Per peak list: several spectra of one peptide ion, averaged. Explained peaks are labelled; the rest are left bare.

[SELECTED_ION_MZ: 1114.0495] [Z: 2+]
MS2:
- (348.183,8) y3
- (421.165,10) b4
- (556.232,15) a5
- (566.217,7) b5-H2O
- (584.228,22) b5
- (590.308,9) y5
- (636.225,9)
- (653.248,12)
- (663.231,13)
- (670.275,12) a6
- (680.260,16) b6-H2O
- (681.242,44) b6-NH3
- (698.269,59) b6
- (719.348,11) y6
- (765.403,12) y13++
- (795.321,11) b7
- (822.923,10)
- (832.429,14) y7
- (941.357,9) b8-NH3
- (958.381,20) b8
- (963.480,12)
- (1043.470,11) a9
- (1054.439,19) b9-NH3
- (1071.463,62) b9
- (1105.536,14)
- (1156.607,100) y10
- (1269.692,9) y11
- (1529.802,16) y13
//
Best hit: GESFYNPYIPQVLEELSNK
Confidence: 99%
Mods: none
Elemental formula: C102H151N23O33
Calculated mass: 2226.0845 Da
Cleavages seen: 10 of 18

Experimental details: Source organism: Zea mays. The fragments were produced by CID.